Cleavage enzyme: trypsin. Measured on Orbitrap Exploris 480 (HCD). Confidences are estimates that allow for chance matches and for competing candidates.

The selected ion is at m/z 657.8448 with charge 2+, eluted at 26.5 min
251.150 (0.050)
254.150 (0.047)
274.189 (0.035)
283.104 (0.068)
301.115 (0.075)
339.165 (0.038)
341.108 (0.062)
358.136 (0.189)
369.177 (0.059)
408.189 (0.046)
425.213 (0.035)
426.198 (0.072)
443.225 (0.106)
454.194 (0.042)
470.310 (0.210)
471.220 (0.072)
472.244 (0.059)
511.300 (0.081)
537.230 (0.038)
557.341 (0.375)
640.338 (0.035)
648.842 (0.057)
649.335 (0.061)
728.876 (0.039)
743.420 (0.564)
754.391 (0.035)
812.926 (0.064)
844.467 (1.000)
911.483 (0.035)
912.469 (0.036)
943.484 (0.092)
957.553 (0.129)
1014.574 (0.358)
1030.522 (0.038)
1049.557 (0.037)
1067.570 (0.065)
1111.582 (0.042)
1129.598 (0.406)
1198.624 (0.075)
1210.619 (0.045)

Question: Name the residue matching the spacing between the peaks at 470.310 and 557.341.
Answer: Here the gap is 87.031, a match for serine (S) with its residue mass of 87.032.

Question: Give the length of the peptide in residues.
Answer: It has 12 residues.

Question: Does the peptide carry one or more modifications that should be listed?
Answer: None to report.

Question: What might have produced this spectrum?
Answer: NADGLTWSPVVR
Confidence in the match: near certain, 99%
Other contenders: n/a

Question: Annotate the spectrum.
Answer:
  274.189 y2
  470.310 y4
  557.341 y5
  743.420 y6
  844.467 y7
  957.553 y8
  1014.574 y9
  1129.598 y10
  301.115 b3
  358.136 b4
  471.220 b5
  1111.582 y10-H2O
  283.104 b3-H2O
  341.108 b4-NH3
  454.194 b5-NH3
  443.225 a5
  648.842 precursor-H2O++
  649.335 precursor-NH3++

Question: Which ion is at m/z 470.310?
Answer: It is y4 at m/z 470.310: the last 4 residues (PVVR), charge 1+.

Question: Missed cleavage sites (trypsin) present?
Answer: Zero.

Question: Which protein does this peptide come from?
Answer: Lipoprotein (MXAN_1342, Q1DCM4), residues 278 to 289.